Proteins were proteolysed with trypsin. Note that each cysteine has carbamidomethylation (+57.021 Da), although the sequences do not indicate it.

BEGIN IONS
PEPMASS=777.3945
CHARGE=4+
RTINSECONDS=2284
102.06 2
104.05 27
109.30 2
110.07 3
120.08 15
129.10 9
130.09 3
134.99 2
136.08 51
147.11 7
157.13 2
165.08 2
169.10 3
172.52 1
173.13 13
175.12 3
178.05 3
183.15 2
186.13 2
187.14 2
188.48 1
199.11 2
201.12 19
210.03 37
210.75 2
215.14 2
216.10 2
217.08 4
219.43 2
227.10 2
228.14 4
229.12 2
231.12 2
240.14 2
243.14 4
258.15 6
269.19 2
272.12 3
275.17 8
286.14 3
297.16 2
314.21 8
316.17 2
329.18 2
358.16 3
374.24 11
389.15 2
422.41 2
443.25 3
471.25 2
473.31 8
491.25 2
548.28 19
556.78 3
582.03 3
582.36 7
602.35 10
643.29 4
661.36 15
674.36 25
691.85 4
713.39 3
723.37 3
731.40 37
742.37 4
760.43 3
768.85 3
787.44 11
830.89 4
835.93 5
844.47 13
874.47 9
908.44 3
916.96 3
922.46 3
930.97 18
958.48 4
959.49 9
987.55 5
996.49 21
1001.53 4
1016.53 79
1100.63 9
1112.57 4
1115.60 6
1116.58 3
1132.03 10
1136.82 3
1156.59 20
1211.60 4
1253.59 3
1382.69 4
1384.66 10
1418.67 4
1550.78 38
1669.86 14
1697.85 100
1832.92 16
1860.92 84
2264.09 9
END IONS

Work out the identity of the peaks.
1697.85: b15, 1860.92: b16, 1016.53: y9, 136.08: imm Y, 1550.78: b14, 731.40: y6, 104.05: imm M, 996.49: b17++, 1156.59: b10, 201.12: b2, 930.97: b16++, 1832.92: a16, 120.08: imm F, 1669.86: a15, 173.13: a2, 844.47: y7, 374.24: y3, 1132.03: b20++, 602.35: y5, 959.49: y8, 129.10: y1-H2O, 473.31: y4, 314.21: b3, 275.17: y2, 147.11: y1, 258.15: y2-NH3, 1115.60: y10, 243.14: LE internal, 1382.69: b12, 691.85: b12++, 228.14: VQ internal, 130.09: y1-NH3, 169.10: PA internal, 713.39: y6-H2O, 272.12: VGD internal, 286.14: GDI internal, 922.46: b16-NH3++, 358.16: DIE internal, 443.25: b4, 110.07: imm H, 471.25: y8-H2O++, 316.17: PAF internal, 227.10: PE internal, 215.14: LE-CO internal, 229.12: DI internal, 231.12: MV internal, 199.11: PE-CO internal, 102.06: imm E, 186.13: GK internal

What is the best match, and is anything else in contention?
SILEGKYDHLPEPAFYMVGDIEEVVQK
Match confidence: 99%
Runners-up: none in contention

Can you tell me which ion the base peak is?
m/z 1697.85 is labelled b15, which refers to the first 15 residues (SILEGKYDHLPEPAF), charge 1+.

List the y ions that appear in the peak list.
y1, y2, y3, y4, y5, y6, y7, y8, y9 and y10.